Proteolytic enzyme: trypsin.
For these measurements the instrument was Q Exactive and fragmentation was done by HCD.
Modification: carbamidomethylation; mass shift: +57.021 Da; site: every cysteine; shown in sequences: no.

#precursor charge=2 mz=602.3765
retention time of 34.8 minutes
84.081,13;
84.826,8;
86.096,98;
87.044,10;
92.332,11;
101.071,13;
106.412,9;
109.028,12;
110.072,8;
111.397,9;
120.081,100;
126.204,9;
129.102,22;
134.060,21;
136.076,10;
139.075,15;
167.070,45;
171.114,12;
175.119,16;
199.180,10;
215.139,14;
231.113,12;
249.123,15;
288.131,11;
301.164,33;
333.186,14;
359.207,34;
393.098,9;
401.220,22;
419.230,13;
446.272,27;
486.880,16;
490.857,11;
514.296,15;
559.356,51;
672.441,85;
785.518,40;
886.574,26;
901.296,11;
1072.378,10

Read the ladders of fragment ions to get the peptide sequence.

A precursor at m/z 602.3765 with charge 2+ means a neutral mass of 1202.738 Da.

Series: y; read from: C-terminus; start: water plus a proton (19.018):
y1 175.119: +156.101 = R
y3 333.186: +158.067 = a gap (could be A + S, or G + T, in either order)
y4 446.272: +113.086 = L/I
y5 559.356: +113.084 = L/I
y6 672.441: +113.085 = L/I
y7 785.518: +113.077 = L/I
y8 886.574: +101.056 = T
Whole peptide (MH+) minus the last y ion: 317.17 = a stretch that the mass alone does not identify

b series from the N-terminal end, starting value H+ (1.007):
b2 171.114: +170.107 = a gap (could be A + V, or G + L/I, in either order)
b4 419.230: +248.116 = a gap (could be F + T, in either order)

Joining the ladders at b 171.114 and y 886.574: 147.06 = F

Result: [170.107 Da]FTLLLL[158.067 Da]R, incomplete where a mass is shown. Leu and Ile weigh the same, so both are written L.

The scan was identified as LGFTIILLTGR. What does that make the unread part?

The gap of 170.107 is LG, calculated 170.106.
The gap of 158.067 is TG, calculated 158.069.
Peptide mass: 1202.739 Da (calculated).

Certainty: near certain
Assigned peaks:
immonium F 120.081
immonium L/I 86.096
y6 672.441
y5 559.356
y7 785.518
y4 446.272
y8 886.574
b4-H2O 401.220
y1 175.119
FT internal 249.123
TI internal 215.139
y3 333.186
b4 419.230
FT-H2O internal 231.113
b2 171.114